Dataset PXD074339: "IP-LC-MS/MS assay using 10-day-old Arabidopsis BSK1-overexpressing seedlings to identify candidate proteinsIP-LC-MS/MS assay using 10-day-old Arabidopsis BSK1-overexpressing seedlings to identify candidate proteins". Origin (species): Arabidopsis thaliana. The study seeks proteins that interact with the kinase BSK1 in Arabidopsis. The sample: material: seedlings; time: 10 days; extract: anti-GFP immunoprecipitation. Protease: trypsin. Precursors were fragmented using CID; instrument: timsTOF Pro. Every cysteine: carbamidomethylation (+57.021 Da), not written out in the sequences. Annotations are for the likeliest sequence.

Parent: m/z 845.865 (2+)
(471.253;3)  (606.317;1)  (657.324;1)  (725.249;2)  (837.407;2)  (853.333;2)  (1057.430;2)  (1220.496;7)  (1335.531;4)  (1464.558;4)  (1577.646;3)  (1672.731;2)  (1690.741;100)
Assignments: b4 = 471.253; y5 = 725.249; y6 = 853.333; y8 = 1057.430; y9 = 1220.496; y10 = 1335.531; y11 = 1464.558; y12 = 1577.646; precursor = 1690.741
Leading candidate: LLEDYGFKCDCDR, 0.99
Modifications: only the fixed ones
Elemental formula: C71H107N19O25S2
Theoretical neutral mass: 1689.7127 Da
Bond coverage: 7 of 12
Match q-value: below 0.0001
Observed mass: 1689.715 Da